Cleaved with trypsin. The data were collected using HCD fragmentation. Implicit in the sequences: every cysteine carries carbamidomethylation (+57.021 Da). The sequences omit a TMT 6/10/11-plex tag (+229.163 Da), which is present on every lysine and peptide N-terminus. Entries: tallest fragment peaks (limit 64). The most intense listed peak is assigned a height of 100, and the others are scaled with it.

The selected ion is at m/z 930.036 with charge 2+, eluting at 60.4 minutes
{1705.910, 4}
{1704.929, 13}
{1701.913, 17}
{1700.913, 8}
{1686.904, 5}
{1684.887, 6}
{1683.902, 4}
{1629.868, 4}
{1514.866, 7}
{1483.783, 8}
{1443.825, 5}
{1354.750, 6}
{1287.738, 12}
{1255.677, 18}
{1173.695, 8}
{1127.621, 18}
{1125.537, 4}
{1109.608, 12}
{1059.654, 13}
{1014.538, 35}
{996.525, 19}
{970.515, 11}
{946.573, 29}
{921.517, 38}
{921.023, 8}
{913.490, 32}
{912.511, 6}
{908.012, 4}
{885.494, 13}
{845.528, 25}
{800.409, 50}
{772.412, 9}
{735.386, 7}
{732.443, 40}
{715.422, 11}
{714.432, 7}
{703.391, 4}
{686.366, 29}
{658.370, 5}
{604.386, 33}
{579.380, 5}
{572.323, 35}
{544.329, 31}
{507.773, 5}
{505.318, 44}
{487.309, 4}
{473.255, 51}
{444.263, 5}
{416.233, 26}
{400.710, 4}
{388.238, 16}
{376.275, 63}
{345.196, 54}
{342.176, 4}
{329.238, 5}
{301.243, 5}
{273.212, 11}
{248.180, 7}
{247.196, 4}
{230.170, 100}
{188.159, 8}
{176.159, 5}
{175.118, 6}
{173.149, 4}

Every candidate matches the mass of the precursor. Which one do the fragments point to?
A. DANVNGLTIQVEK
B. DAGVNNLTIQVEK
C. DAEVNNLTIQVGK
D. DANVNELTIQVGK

B; DAGVNNLTIQVEK. The b and y ions that match come to 18 for A, 23 for B, 6 for C and 6 for D.

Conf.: almost certain
Peak annotations:
ion	m/z
intact tag	230.170
internal NNL	342.176
b1	345.196
y1	376.275
a2	388.238
b2	416.233
b3	473.255
y2-H2O	487.309
y2	505.318
a4	544.329
b4	572.323
y3	604.386
a5	658.370
b5	686.366
y4-H2O	714.432
y4-NH3	715.422
y4	732.443
a6	772.412
b6	800.409
y5	845.528
a7	885.494
b7	913.490
parent-H2O^2	921.023
parent-NH3^2	921.517
y6	946.573
b8-H2O	996.525
b8	1014.538
y7	1059.654
b9-H2O	1109.608
b9	1127.621
y8	1173.695
b10	1255.677
y9	1287.738
b11	1354.750
y11	1443.825
b12	1483.783
y12	1514.866